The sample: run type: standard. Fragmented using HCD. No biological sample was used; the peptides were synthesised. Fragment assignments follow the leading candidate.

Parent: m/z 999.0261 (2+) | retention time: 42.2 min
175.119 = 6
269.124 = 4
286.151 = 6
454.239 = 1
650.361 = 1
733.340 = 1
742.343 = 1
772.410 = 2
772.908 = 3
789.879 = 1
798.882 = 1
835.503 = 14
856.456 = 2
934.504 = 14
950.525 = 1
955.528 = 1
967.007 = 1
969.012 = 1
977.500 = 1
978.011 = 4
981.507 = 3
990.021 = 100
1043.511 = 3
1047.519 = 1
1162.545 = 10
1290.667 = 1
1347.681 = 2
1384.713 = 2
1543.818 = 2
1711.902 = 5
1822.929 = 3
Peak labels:
ion	m/z
y1 +R	175.119
y7	835.503
y8 +D	950.525
y12	1290.667
y13 +G	1347.681
y15 +PV	1543.818
y15(2+)	772.410
y17 +PA	1711.902
y17(2+)	856.456
y18(2+) +R	934.504
b2 +ER	286.151
b4 +PA	454.239
b6 +PV	650.361
b11	1047.519
b12 +D	1162.545
b15(2+) +AYS	742.343
b16(2+) +L	798.882
b18 +LL	1822.929
b2-17	269.124
b15-18(2+)	733.340
b16-18(2+)	789.879
p-18(2+)	990.021
y15(2+) iso1	772.908
Candidate peptides:
* ERPAPVGPGGEDAYSLLLR: 0.99
Precursor mass error: -0.1 ppm | Explained intensity: 92% | Order not fixed by the main ion series: P3-A4, P5-V6, P8-E11, A13-S15